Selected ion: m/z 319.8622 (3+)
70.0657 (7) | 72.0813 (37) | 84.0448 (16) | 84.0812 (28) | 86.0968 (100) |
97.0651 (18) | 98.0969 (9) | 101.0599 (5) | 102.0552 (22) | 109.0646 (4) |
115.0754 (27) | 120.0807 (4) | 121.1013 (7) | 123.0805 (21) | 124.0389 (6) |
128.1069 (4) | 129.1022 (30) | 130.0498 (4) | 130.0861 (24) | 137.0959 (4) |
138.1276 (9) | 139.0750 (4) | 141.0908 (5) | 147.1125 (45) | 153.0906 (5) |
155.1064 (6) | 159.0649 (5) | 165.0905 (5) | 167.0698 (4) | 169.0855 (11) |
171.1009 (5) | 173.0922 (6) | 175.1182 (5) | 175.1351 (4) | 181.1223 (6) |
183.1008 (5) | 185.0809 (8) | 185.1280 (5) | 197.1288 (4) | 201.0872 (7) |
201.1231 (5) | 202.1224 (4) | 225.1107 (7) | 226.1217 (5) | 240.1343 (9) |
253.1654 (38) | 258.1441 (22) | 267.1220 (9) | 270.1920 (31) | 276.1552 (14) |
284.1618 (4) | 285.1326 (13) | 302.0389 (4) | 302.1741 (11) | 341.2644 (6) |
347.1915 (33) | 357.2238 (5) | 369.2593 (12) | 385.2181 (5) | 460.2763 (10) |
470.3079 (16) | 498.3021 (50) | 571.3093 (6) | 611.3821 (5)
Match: LRVELAEK (probable, 90%)
Mods: none; Elemental formula: C42H76N12O13; Calculated mass: 956.5655 Da; Mass error: -0.7 ppm; Matched intensity: 66%; Precursor neutral mass: 956.565 Da; Order taken from the database: L1-R2
Ions assigned: 72.0813 -> imm. V, 84.0448 -> imm. E-H2O, 84.0812 -> imm. K-NH3, 86.0968 -> imm. L/I, 102.0552 -> imm. E, 129.1022 -> y1-H2O, 130.0861 -> y1-NH3, 147.1125 -> y1, 173.0922 -> internal AE-CO, 185.1280 -> internal LA, 201.0872 -> internal AE, 253.1654 -> b2-NH3, 258.1441 -> y2-H2O, 270.1920 -> b2, 276.1552 -> y2, 341.2644 -> a3, 347.1915 -> y3, 369.2593 -> b3, 385.2181 -> internal RVE, 460.2763 -> y4, 470.3079 -> a4, 498.3021 -> b4, 571.3093 -> y5-H2O, 611.3821 -> b5

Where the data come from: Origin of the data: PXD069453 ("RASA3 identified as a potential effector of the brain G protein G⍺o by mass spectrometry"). The sample was taken from Mus musculus. Sample conditions: material: whole brain lysate immunoprecipitate; treatment: control IgG IP; extract: gel plug in-gel tryptic digest. The proteins were cleaved with trypsin. The mass spectrometer was Q Exactive Plus.